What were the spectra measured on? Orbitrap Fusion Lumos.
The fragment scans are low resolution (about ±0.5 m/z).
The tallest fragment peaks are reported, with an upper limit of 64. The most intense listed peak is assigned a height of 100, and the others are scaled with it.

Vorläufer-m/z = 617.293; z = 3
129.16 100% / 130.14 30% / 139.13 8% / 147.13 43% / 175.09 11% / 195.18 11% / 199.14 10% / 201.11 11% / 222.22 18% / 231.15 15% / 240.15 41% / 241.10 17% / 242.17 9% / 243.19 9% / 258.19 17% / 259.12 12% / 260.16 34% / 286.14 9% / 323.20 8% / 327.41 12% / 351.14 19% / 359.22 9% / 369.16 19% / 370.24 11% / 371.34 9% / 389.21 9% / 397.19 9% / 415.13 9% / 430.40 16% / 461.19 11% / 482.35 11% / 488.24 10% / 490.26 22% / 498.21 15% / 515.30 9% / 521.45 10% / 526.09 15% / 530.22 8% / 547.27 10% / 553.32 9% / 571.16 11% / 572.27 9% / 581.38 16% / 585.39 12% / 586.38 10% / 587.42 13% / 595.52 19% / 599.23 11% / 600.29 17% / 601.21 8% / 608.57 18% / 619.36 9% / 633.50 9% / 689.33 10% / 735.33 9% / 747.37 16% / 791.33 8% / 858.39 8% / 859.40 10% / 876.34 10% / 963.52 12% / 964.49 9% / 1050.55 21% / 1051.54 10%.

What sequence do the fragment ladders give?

The precursor ion at m/z 617.293 carries charge 3+, so its neutral mass is 1848.857 Da.

y-ion ladder, read starting at the C-terminus, from H2O plus a proton (19.018):
y1 147.13: +128.11 = K/Q
y2 260.16: +113.03 = L/I
y3 389.21: +129.05 = E
y4 490.26: +101.05 = T
y6 747.37: +257.11 = maybe A + W, or E + K/Q, or R + T; order not shown
y7 876.34: +128.97 = E
y8 963.52: +87.18 = S
y9 1050.55: +87.03 = S
What remains between the final y ion and the whole peptide (MH+)? 799.31 = residues left unassigned

b ladder (N-terminus first), start = proton (1.007):
b 240.15: +239.14 = residues left unassigned
b 369.16: +129.01 = E
b 498.21: +129.05 = E
b 585.39: +87.18 = S

b 585.39 plus y 1050.55 differs from the neutral mass plus two protons by 214.93 = maybe K/Q + S, or N + T; order not shown

These singly charged ions give only part of the sequence: [239.14 Da]EES[214.93 Da]SSE[257.11 Da]TEL(K/Q). Any L could be I.

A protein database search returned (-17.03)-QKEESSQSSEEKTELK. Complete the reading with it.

(-17.03)-QK weighs 239.127, for the gap of 239.14.
SQ weighs 215.091, for the gap of 214.93.
EK weighs 257.138, for the gap of 257.11.
The peptide's calculated mass is 1848.859 Da.

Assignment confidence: 0.99
Ions assigned:
129.16 → y1-H2O
147.13 → y1
195.18 → y3++
240.15 → b2
260.16 → y2
351.14 → b3-H2O or y9+++
369.16 → b3
389.21 → y3
482.35 → y8++
490.26 → y4
498.21 → b4
526.09 → y9++
585.39 → b5
633.50 → y11++
747.37 → y6
876.34 → y7
963.52 → y8
964.49 → y8 iso1
1050.55 → y9
1051.54 → y9 iso1